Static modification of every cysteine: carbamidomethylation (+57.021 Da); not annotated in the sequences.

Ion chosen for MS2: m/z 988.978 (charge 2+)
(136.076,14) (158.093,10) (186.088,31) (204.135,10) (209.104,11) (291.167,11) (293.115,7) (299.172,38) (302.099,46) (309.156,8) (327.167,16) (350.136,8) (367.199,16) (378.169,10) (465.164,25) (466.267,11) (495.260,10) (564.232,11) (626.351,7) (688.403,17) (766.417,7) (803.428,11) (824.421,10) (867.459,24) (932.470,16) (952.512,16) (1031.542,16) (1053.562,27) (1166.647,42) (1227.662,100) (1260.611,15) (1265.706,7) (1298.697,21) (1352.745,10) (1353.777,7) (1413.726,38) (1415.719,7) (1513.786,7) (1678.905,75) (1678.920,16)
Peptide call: DGEYVDAPVVEDGNLISGK
Confidence: 0.99
PTMs: none
Molecular formula: C85H133N21O33
Matched intensity: 46%
Cleavages seen: 11 of 18
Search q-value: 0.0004
Protein: DJ-1/PfpI family protein (HWQ14_13695, A0A7H8UFD5)
Protein's organism: Enterobacter cloacae
Residues whose order the peaks leave open: D1-E3, P8-V9, G13-I16, G18-K19
Interpreted peaks: 1227.662 (y12), 302.099 (b3), 1413.726 (y14), 465.164 (b4), 1298.697 (y13), 688.403 (y7), 1031.542 (y10), 932.470 (y9), 136.076 (Y immonium), 291.167 (y3), 803.428 (y8), 564.232 (b5), 204.135 (y2), 378.169 (int YVD), 350.136 (int GEY), 293.115 (int EY)

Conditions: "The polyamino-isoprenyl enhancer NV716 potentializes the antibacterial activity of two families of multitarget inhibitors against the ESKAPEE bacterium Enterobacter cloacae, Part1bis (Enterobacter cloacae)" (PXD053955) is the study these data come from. Sample source (organism): Enterobacter cloacae. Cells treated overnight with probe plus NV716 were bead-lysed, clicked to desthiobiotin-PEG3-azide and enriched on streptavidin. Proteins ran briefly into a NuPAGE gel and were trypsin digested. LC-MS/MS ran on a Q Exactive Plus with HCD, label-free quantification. Recorded for this sample: strain: ATCC 23355; material: cell lysate; extract: streptavidin enrichment of click-labelled proteins. The protease here was trypsin. The peptides were measured on Q Exactive Plus. Fragment peaks have been charge-reduced to 1+ wherever their charge could be determined.